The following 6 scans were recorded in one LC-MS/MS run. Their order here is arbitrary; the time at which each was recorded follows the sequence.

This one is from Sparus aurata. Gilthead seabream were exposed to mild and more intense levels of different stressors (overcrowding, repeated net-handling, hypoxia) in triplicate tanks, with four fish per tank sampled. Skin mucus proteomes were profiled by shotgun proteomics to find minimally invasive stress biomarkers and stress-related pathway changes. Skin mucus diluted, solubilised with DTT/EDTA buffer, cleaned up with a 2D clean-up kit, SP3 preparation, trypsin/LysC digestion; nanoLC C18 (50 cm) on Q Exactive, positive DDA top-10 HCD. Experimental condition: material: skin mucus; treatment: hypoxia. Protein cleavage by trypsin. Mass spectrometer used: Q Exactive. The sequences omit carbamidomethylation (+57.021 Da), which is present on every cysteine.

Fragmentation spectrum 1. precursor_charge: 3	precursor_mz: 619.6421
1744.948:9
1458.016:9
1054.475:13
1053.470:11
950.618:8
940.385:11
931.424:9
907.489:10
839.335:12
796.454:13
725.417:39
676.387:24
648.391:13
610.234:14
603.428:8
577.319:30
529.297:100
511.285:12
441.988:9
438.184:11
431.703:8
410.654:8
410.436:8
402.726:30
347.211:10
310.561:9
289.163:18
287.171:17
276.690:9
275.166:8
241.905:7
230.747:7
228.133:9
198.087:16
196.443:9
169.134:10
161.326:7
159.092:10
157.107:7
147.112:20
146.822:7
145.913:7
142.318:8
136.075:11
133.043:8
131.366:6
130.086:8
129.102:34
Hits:
1. RPVSHVQITTQGDCMK, 99%
Peak annotations: y(1)-H2O+ at 129.10; b(5)+ at 577.32; b(7)++ at 402.73; b(6)+ at 676.39; y(1)+ at 147.11; b(5)++ at 289.16; y(5)+ at 610.23; a(6)+ at 648.39; y(9)+ iso1 at 1054.48; y(7)+ at 839.34; y(8)+ at 940.39; y(3)+ at 438.18; y(9)+ at 1053.47; y(1)-NH3+ at 130.09; immonium C(cam) at 133.04
Retention time: 28.4 min

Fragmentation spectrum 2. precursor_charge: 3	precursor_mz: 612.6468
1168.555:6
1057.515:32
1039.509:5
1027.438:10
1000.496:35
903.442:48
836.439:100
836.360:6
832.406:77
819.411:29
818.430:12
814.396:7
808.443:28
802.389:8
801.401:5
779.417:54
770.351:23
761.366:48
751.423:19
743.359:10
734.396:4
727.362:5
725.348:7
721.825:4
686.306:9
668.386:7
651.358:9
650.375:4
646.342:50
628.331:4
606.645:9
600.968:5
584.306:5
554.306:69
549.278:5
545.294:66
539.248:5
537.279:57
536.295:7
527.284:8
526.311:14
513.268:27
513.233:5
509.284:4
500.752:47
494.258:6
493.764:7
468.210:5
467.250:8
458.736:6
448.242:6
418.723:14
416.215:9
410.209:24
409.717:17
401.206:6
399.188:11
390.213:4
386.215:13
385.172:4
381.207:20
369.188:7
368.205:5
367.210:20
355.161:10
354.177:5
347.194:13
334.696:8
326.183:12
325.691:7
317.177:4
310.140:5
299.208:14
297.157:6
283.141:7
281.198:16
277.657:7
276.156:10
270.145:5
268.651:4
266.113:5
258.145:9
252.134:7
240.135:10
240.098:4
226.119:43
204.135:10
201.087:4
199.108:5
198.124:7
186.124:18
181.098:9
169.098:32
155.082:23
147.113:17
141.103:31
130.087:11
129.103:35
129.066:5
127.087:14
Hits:
1. QTRPAPQGPAADTPTAEK, 99%
Peak annotations: b(8)+ at 836.44; y(8)+ at 832.41; b(5)+ at 554.31; y(5)+ at 545.29; b(5)-NH3+ at 537.28; b(7)+ at 779.42; y(6)+ at 646.34; y(9)+ at 903.44; y(7)+ at 761.37; y(10)++ at 500.75; internal-PQ at 226.12; y(10)+ at 1000.50; y(1)-H2O+ at 129.10; internal-PA at 169.10; y(11)+ at 1057.52; internal-PA-CO at 141.10; b(8)-NH3+ at 819.41; a(8)+ at 808.44; b(8)-NH3++ at 410.21; internal-GP at 155.08; b(7)-H2O++ at 381.21; a(7)+ at 751.42; b(8)-H2O++ at 409.72; y(1)+ at 147.11; internal-GP-CO at 127.09; a(5)+ at 526.31; b(8)++ at 418.72; b(3)+ at 386.22; y(3)+ at 347.19; b(8)-H2O+ at 818.43; b(6)++ at 326.18; y(1)-NH3+ at 130.09; internal-PTAE at 399.19; internal-PAAD at 355.16; y(2)+ at 276.16; internal-PAA at 240.14; y(7)-H2O+ at 743.36; y(2)-H2O+ at 258.15; b(6)+ at 651.36; internal-TP-H2O at 181.10; parent-H2O+++ at 606.65; b(9)++ at 467.25; y(5)-H2O+ at 527.28; internal-PTA-H2O at 252.13; b(10)-H2O++ at 493.76; internal-PQG at 283.14; b(5)-H2O+ at 536.30; y(8)-H2O+ at 814.40; internal-PQ-CO at 198.12; b(5)++ at 277.66; b(3)-NH3+ at 369.19; y(12)-NH3+ at 1168.56; b(10)-NH3++ at 494.26; internal-APQ at 297.16; b(9)-NH3++ at 458.74; y(4)+ at 448.24; y(11)-H2O+ at 1039.51; b(3)-H2O+ at 368.21; internal-TP at 199.11; internal-PTA at 270.15; internal-APQG at 354.18; y(6)-H2O+ at 628.33; b(6)-H2O++ at 317.18; b(5)-H2O++ at 268.65; internal-ADTP at 385.17; internal-AE at 201.09; b(7)++ at 390.21
Likely co-fragmented peptide: GKLPAGGADKDDEAPPDGK (3+, m/z 613.30): b(2)+ at 186.12; y(2)+ at 204.14; b(3)+ at 299.21; y(4)+ at 416.22; y(5)+ at 513.27; y(6)+ at 584.31
Retention time: 19.8 min

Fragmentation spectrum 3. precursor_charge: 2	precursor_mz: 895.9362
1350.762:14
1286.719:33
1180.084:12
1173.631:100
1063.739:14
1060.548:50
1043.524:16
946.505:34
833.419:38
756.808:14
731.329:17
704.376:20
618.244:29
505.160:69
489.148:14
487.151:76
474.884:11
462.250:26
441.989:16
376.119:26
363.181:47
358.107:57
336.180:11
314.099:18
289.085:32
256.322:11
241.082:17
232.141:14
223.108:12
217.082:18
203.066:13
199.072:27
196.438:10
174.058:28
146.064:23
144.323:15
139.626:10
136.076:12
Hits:
1. [Acetyl]-MDSEILNIEEIVMGR, 99%
Peak annotations: y(10)+ at 1173.63; b(4)-H2O+ at 487.15; b(4)+ at 505.16; b(3)-H2O+ at 358.11; y(9)+ at 1060.55; y(3)+ at 363.18; y(7)+ at 833.42; y(8)+ at 946.51; y(11)+ at 1286.72; b(2)+ at 289.09; b(5)+ at 618.24; b(1)+ at 174.06; internal-SE-H2O at 199.07; y(4)+ at 462.25; b(3)+ at 376.12; a(1)+ at 146.06; y(6)+ at 704.38; internal-SE at 217.08; b(6)+ at 731.33; y(9)-NH3+ at 1043.52; y(2)+ at 232.14; internal-DS at 203.07
Retention time: 154.5 min

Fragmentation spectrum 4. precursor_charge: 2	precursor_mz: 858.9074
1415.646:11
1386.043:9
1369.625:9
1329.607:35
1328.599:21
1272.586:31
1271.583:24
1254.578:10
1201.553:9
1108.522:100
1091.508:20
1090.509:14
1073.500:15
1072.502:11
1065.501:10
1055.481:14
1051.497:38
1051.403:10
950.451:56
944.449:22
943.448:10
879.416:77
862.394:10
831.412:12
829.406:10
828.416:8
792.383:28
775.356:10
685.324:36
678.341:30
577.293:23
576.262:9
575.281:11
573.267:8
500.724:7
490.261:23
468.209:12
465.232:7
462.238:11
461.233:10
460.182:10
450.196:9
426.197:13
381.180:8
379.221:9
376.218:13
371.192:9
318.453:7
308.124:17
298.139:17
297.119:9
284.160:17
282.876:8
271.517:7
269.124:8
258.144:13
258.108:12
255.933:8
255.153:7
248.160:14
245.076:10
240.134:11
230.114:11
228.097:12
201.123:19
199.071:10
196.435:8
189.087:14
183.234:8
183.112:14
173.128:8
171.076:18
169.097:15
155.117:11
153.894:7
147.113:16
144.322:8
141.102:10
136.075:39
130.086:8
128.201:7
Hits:
1. LSTSGYGTASNTSNQTK, 99%
Peak annotations: y(11)+ at 1108.52; y(8)+ at 879.42; y(9)+ at 950.45; immonium Y at 136.08; y(10)+ at 1051.50; y(12)+ iso1 at 1272.59; y(6)+ at 678.34; y(7)+ at 792.38; y(12)+ at 1271.58; y(4)+ at 490.26; y(5)+ at 577.29; y(13)+ at 1328.60; b(2)+ at 201.12; internal-ST-H2O at 171.08; internal-SGY at 308.12; b(3)-H2O+ at 284.16; y(1)+ at 147.11; internal-ST at 189.09; y(11)-H2O+ at 1090.51; y(2)+ at 248.16; b(2)-H2O+ at 183.11; y(3)+ at 376.22; y(14)+ at 1415.65; internal-QT at 230.11; y(7)-NH3+ at 775.36; y(8)-NH3+ at 862.39; b(4)-H2O+ at 371.19; a(2)+ at 173.13; y(1)-NH3+ at 130.09
Retention time: 22.0 min

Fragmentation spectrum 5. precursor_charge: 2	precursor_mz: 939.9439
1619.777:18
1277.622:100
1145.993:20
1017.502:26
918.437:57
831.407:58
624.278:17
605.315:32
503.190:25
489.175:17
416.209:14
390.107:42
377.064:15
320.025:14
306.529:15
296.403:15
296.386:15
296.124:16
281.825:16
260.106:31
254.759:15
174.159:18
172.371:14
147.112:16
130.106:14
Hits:
1. VCGGDLPYVSPESLEEK, 99%
Peak annotations: y(11)+ at 1277.62; y(7)+ at 831.41; y(8)+ at 918.44; internal-CGGD at 390.11; y(5)+ at 605.32; b(2)+ at 260.11; y(9)+ at 1017.50; y(15)+ at 1619.78; b(5)+ at 489.18; y(1)+ at 147.11
Retention time: 90.6 min

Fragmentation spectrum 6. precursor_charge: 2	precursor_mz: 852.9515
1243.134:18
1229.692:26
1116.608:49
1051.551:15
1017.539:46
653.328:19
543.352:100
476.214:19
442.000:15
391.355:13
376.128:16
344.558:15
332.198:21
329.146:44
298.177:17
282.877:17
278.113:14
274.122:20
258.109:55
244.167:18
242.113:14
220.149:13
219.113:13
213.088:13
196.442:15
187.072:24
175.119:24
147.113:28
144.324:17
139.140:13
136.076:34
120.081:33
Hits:
1. DAAAFLVSCQVPSLVK, 99%
Peak annotations: y(5)+ at 543.35; b(3)+ at 258.11; y(10)+ at 1116.61; y(9)+ at 1017.54; b(4)+ at 329.15; immonium F at 120.08; y(1)+ at 147.11; y(11)+ at 1229.69; b(2)+ at 187.07; internal-AFL at 332.20; b(5)+ at 476.21; internal-PSL at 298.18; internal-SCQ at 376.13; internal-AF at 219.11
Retention time: 122.9 min